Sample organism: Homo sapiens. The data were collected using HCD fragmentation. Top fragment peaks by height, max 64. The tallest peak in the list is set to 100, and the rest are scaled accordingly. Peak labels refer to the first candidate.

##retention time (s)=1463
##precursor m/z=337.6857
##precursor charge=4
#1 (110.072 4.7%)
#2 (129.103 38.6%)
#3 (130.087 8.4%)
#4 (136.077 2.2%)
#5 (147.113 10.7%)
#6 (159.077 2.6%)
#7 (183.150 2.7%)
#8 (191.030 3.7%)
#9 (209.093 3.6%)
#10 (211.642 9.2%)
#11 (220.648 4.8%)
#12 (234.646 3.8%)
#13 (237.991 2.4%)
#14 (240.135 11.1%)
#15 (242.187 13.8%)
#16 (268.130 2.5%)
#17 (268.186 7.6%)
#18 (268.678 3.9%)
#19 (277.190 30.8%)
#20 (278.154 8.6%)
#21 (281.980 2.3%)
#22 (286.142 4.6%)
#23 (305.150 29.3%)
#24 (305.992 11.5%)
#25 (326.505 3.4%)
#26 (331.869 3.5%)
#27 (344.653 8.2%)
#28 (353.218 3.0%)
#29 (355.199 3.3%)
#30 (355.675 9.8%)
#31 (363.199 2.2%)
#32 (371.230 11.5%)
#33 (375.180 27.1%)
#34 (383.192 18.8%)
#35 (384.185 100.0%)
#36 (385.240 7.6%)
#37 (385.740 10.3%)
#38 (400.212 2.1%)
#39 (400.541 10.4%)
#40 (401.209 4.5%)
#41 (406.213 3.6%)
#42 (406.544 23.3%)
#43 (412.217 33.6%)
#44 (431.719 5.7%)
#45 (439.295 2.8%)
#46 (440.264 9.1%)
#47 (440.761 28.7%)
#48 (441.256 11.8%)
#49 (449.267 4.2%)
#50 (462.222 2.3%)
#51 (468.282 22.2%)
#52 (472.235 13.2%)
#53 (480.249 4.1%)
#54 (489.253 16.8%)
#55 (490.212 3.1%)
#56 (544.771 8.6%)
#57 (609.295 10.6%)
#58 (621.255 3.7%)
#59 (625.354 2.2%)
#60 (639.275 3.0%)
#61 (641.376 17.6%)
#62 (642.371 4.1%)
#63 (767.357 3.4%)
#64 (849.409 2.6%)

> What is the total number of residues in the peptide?
Its length is 12 residues.

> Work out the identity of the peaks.
147.113 is y1 +K; 278.154 is y2 +M; 472.235 is y4 +GH; 609.295 is y5 +H; 305.150 is y5++; 355.675 is y6++ +T; 767.357 is y7 +G; 384.185 is y7++; 489.253 is y9++ +PL; 326.505 is y9+++; 412.217 is y11+++ +KE; 242.187 is b2 +IK; 371.230 is b3 +E; 468.282 is b4 +P; 234.646 is b4++; 401.209 is b11+++; 129.103 is y1-H2O; 130.087 is y1-NH3; 375.180 is y7-H2O++; 431.719 is y8-H2O++; 480.249 is y9-H2O++; 544.771 is y10-H2O++; 353.218 is b3-H2O; 159.077 is GT internal; 355.199 is KEP internal; 110.072 is imm H

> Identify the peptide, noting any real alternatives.
IKEPLGTHGHMK, probability 99%

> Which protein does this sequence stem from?
Pre-rRNA-processing protein TSR1 homolog (TSR1, Q2NL82), residues 741 to 752.

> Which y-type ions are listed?
y1, y2, y4, y5, y6, y7, y9 and y11.